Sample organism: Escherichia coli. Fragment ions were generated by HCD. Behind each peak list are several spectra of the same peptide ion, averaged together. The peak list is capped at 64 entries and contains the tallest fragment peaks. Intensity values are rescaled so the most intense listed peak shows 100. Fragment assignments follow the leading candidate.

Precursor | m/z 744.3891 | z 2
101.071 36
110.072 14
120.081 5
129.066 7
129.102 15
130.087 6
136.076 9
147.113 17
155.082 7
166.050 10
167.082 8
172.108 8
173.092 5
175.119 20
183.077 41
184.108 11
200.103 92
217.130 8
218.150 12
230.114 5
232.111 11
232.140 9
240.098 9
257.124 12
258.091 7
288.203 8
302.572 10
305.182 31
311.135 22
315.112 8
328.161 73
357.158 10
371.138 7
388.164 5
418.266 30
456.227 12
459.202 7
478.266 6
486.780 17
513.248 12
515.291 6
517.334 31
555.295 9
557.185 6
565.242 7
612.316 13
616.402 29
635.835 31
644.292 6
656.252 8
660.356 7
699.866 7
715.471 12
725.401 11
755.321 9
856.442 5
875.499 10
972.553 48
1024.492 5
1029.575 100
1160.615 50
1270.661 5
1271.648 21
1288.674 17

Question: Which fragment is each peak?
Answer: imm Q 101.07; y1-H2O 129.10; y1-NH3 130.09; y1 147.11; internal GP 155.08; a2 172.11; b2-NH3 183.08; b2 200.10; y2 218.15; internal QQ 257.12; internal PC[Carbamidomethyl] 258.09; y3 305.18; b3-NH3 311.14; internal GPC[Carbamidomethyl] 315.11; b3 328.16; internal PC[Carbamidomethyl]V 357.16; internal QQM 388.16; y4 418.27; internal PC[Carbamidomethyl]VV 456.23; b4 459.20; y9-NH3 2+ 478.27; y9 2+ 486.78; y10 2+ 515.29; y5 517.33; internal PC[Carbamidomethyl]VVV 555.30; y6 616.40; y12-H2O 2+ 635.84; y13-H2O 2+ 699.87; y7 715.47; y8 875.50; y9 972.55; y10 1029.58; y11 1160.62; y12-NH3 1271.65; y12 1288.67

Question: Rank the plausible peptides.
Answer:
  AQQMGPC[Carbamidomethyl]VVVLSAK (0.99)

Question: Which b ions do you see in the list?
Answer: b2, b3 and b4.